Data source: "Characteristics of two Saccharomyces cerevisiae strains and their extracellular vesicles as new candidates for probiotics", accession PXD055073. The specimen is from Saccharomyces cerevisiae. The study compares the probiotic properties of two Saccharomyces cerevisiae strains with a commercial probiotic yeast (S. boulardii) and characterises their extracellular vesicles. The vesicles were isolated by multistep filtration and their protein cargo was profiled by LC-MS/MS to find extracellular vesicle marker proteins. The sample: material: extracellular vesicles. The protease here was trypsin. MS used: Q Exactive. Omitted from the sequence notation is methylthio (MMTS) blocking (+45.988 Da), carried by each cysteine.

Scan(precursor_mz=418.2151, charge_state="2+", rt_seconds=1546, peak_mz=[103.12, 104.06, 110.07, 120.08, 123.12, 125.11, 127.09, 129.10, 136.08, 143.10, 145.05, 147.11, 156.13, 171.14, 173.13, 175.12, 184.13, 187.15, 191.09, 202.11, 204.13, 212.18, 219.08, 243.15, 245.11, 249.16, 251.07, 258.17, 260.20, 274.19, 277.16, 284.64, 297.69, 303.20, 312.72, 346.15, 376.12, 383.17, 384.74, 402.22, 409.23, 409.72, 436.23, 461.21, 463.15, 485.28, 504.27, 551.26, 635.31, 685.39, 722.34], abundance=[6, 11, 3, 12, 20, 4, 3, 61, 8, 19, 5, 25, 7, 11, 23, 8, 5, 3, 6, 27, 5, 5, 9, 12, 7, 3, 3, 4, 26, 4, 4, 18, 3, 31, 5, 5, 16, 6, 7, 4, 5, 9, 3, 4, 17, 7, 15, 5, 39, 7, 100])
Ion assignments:
y1+ +K 147.11
y2+ +L 260.20
y4+ +ED 504.27
y5+ +M 635.31
y6+ +S 722.34
b4+ 461.21
y1-H2O+ 129.10
a2+ 173.13
MED internal 376.12
SMED internal 463.15
Candidate: LSMEDLK (confident, 99%)
Modified residues: none | Calculated monoisotopic mass: 834.4157 Da | Mass error: -0.1 ppm | Backbone bonds with an ion: 6 of 6 | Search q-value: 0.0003 | Organism: Saccharomyces cerevisiae